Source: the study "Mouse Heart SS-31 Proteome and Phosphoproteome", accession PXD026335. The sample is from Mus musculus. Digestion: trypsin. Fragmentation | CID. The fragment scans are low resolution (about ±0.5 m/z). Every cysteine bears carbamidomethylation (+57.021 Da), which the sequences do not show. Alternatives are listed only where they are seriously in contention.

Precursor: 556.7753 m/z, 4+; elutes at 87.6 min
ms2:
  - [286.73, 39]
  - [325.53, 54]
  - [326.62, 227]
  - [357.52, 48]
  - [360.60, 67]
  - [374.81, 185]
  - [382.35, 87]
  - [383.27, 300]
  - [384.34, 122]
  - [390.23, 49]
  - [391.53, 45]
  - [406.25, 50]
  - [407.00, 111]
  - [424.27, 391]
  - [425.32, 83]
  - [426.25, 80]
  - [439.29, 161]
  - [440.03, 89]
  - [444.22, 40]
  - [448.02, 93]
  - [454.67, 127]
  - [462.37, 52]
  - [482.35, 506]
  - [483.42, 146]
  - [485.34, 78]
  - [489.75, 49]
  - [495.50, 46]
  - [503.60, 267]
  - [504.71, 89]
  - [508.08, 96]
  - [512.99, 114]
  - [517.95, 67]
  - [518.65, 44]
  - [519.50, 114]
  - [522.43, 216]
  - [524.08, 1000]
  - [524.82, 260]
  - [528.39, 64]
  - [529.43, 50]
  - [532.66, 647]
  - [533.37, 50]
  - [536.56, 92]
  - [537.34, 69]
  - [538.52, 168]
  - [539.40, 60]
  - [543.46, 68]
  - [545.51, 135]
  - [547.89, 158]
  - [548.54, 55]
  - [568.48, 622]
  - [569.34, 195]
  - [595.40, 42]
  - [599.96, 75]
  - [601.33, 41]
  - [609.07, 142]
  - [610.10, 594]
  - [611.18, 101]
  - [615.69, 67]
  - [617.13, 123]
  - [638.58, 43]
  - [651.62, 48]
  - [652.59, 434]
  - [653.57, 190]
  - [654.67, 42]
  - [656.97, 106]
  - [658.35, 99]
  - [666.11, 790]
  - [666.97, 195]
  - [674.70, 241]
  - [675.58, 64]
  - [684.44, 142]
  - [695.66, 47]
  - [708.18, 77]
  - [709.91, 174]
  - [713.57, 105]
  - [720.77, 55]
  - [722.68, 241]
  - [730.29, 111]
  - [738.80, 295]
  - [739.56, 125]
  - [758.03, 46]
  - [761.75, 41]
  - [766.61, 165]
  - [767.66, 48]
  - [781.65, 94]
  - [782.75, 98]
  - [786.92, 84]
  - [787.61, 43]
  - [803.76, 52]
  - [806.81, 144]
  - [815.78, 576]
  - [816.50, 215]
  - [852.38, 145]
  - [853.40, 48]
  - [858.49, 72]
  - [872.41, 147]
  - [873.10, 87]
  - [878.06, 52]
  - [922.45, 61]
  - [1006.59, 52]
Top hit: PSRT[+79.9663]PEEEPLNLEGLVAHR (tentative); alternatively PS[+79.9663]RTPEEEPLNLEGLVAHR (tentative)
Protein match: Tensin-1 (Tns1, E9Q0S6) | Organism: Mus musculus | Precursor neutral mass: 2223.072 Da
Peak identities (best match): b(6)++ or y(10)+++ = 374.81, y(3) = 383.27, b(4)-H3PO4 = 424.27, b(4)-H3PO4 M+1 = 425.32, b(7)++ = 439.29, y(8)++ = 448.02, y(4) = 482.35, y(4) M+1 = 483.42, b(4) = 522.43, precursor-H3PO4++++ = 532.66, y(15)+++ = 568.48, y(5) = 595.40, b(10)++ = 609.07, y(11)++ = 610.10, b(11)-H3PO4++ = 617.13, y(6) = 652.59, y(6) M+1 = 653.57, b(11)++ = 666.11, y(12)++ = 674.70, b(12)++ = 722.68, b(14)-H3PO4++ = 766.61, y(7) = 781.65, b(13)++ = 786.92, y(14)++ = 803.76, b(14)++ = 815.78, y(15)++ = 852.38, b(8) = 1006.59